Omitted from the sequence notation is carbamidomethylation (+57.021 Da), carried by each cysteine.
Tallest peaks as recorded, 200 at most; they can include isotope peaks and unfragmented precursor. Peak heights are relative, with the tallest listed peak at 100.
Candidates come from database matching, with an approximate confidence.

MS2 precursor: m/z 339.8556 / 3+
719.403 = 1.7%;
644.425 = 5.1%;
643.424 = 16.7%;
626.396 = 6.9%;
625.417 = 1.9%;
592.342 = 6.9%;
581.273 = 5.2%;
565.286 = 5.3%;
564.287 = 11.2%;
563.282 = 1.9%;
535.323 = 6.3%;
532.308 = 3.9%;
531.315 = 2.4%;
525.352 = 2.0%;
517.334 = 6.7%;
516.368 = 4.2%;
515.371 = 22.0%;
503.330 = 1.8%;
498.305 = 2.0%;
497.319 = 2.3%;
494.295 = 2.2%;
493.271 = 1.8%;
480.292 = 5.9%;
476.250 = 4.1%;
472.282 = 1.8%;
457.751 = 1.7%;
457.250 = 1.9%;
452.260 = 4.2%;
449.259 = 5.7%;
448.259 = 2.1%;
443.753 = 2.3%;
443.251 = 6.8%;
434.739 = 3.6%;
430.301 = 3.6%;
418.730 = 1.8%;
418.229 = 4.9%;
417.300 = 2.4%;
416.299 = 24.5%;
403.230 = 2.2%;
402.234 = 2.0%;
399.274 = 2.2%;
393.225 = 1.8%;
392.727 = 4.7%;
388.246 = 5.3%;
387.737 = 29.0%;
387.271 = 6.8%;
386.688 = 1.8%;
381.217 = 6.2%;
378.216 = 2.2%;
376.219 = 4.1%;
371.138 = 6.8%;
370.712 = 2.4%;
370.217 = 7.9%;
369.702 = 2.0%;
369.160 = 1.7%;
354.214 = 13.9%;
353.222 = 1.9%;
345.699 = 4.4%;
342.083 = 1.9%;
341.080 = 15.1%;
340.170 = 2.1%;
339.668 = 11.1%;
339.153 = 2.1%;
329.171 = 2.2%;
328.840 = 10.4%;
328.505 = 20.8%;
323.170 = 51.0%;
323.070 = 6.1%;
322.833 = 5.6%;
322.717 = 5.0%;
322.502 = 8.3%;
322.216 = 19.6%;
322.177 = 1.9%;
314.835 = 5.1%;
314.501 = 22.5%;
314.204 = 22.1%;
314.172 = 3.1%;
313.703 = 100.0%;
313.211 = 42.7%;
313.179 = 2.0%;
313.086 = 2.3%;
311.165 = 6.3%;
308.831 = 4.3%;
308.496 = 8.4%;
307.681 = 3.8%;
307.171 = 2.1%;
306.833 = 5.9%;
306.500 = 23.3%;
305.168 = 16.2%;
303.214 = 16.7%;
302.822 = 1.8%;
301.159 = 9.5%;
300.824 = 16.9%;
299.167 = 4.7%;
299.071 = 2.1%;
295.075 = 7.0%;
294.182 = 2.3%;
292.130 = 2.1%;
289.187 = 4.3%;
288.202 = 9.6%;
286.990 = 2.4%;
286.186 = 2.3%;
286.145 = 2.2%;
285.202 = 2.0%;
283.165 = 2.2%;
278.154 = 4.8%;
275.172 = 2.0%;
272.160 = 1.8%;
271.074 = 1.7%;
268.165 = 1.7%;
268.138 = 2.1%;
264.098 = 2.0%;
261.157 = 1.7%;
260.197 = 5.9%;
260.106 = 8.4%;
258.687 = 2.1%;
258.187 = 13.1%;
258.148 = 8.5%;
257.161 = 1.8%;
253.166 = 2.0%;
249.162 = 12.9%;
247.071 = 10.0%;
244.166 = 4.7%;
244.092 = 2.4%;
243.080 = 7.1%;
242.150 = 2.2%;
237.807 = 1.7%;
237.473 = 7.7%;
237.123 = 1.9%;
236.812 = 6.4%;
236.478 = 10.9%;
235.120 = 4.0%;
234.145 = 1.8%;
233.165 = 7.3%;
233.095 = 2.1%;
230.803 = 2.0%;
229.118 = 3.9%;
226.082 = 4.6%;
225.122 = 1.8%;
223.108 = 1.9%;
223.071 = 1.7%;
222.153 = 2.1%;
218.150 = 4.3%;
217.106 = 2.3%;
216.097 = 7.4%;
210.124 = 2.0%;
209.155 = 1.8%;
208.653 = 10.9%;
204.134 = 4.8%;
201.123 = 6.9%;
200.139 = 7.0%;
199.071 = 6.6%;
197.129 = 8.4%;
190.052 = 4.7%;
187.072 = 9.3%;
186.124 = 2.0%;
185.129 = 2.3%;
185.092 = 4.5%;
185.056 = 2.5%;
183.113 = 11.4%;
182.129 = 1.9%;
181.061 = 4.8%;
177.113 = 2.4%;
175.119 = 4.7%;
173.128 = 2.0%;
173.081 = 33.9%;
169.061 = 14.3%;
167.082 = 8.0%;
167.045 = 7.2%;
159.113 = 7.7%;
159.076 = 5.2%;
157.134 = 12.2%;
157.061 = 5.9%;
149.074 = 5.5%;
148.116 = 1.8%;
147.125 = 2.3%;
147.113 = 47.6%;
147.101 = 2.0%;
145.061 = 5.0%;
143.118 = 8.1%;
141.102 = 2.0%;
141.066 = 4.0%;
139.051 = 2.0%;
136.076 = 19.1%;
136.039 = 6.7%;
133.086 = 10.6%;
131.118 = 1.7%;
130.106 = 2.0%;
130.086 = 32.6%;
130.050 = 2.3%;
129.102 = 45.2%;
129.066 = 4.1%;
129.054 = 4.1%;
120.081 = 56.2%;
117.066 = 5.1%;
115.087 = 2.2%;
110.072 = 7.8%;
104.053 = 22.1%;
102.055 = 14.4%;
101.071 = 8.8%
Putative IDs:
#1 NEMQVLRK - 99%
Chemical formula: C42H76N14O13S
Error: +1.2 ppm
Intensity explained: 34%
Bonds covered: 7 of 7
Source protein: Serine/threonine-protein kinase A-Raf (ARAF, P10398)
Protein positions: 353-360
Protein's organism: Homo sapiens
Measured neutral mass: 1016.545 Da
Stretches of unproven order: none
Annotation: 101.071 -> imm. Q; 102.055 -> imm. E; 104.053 -> imm. M; 129.102 -> y1-H2O; 130.086 -> y1-NH3; 130.106 -> y1-H2O M+1; 147.113 -> y1; 148.116 -> y1 M+1; 200.139 -> y3-NH3^2+; 208.653 -> y3^2+; 209.155 -> y3^2+ M+1; 216.097 -> a2; 226.082 -> b2-H2O; 244.092 -> b2; 258.187 -> y4^2+; 258.687 -> y4^2+ M+1; 285.202 -> y2-H2O; 286.186 -> y2-NH3; 303.214 -> y2; 313.703 -> y5-NH3^2+; 314.204 -> y5-NH3^2+ M+1; 322.216 -> y5^2+; 322.717 -> y5^2+ M+1; 387.737 -> y6^2+; 399.274 -> y3-NH3; 416.299 -> y3; 417.300 -> y3 M+1; 443.251 -> y7-H2O^2+; 443.753 -> y7-H2O^2+ M+1; 452.260 -> y7^2+; 497.319 -> internal QVLR; 515.371 -> y4; 626.396 -> y5-NH3; 643.424 -> y5; 644.425 -> y5 M+1

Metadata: Biological source: Homo sapiens. Experimental condition: material: colorectal tissue, microdissected cells (FFPE); clinical group: normal mucosa. Protein digestion was performed with trypsin. Tandem mass spectra were obtained by HCD.